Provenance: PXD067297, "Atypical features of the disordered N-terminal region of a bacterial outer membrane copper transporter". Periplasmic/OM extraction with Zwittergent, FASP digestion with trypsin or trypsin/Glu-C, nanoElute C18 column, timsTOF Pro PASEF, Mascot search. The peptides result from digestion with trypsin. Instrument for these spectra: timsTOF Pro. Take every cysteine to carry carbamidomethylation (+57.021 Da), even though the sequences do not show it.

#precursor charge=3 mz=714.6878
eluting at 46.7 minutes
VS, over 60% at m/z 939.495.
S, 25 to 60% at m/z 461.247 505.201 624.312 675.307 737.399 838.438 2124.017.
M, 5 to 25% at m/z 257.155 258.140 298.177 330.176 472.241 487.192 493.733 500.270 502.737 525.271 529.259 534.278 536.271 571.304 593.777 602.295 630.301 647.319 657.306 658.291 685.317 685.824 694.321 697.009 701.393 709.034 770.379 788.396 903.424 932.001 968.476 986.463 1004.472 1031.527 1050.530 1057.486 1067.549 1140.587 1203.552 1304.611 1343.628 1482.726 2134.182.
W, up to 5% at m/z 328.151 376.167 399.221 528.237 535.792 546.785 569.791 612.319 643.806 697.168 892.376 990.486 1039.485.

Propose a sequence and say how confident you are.
FDGGQGLIDTAQTTLYWQK
Estimated confidence: 0.99

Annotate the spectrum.
  939.495 y7
  675.307 b7
  624.312 y4
  838.438 y6
  737.399 y5
  461.247 y3
  505.201 b5
  903.424 b9
  1304.611 b13
  986.463 b10-18
  1057.486 b11-18
  1067.549 y8
  525.271 y8-18(2+)
  1050.530 y8-17
  788.396 b8
  658.291 b7-17
  1004.472 b10
  657.306 b7-18
  1203.552 b12
  534.278 y8(2+)
  258.140 y2-17
  770.379 b8-18
  487.192 b5-18
  569.791 y9(2+)
  399.221 int. GLID